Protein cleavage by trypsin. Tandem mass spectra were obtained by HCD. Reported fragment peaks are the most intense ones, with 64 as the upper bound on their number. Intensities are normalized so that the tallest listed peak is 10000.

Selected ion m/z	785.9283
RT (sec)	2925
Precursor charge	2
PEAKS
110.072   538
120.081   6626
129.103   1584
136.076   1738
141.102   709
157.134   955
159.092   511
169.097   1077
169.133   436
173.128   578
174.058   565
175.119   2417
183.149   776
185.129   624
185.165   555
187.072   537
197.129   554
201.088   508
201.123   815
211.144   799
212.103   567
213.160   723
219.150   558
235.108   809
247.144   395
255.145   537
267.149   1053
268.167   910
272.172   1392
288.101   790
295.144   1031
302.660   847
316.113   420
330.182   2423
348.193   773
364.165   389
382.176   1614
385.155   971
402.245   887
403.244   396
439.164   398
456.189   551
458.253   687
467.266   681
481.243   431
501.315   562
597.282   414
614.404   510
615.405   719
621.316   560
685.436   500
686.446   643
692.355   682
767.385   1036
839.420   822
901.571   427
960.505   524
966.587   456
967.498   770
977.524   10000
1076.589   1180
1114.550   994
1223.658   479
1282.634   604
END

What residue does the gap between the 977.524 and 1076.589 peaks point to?
The difference is 99.065, which corresponds to valine (V), residue mass 99.068.

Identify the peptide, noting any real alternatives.
LSFFVPLGIYMQR
Confidence: high
Close rivals: none found

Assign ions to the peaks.
175.119 is y1+, 597.282 is y4+, 767.385 is y6+, 977.524 is y8+, 1076.589 is y9+, 1223.658 is y10+, 201.123 is b2+, 348.193 is b3+, 960.505 is y8-NH3+, 330.182 is b3-H2O+, 173.128 is a2+, 169.133 is internal VP-CO, 183.149 is internal PL-CO, 197.129 is internal VP, 211.144 is internal PL, 219.150 is internal FV-CO, 235.108 is internal SF, 247.144 is internal FV, 267.149 is internal FF-CO, 268.167 is internal PLG, 295.144 is internal FF, 364.165 is internal SFF-H2O, 382.176 is internal SFF, 481.243 is internal SFFV, 120.081 is Imm-F, 136.076 is Imm-Y